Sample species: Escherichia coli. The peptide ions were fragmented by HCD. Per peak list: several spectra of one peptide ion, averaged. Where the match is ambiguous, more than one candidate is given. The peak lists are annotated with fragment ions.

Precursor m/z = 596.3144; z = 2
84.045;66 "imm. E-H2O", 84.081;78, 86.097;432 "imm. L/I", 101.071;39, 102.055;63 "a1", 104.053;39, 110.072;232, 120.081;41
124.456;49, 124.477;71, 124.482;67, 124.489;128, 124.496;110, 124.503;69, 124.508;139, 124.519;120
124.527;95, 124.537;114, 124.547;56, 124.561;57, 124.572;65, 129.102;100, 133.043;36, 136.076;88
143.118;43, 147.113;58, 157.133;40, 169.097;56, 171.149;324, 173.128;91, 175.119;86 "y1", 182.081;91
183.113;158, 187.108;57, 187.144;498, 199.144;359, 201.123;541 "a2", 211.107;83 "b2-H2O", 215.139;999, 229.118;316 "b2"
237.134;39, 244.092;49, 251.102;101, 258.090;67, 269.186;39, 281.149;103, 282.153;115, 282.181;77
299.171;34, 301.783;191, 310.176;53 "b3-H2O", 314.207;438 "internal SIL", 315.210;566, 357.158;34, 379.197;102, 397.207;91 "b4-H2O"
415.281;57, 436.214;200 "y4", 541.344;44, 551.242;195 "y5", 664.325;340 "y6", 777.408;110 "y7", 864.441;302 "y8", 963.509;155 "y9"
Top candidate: EVVSILDSSSR
Confidence: 99%
Mods: none
Molecular formula: C49H86N14O20
Calculated mass: 1190.6143 Da
Bond coverage: 7 of 10
Source protein: Sensor histidine kinase GlrK (glrK, P52101)
Location: 289-299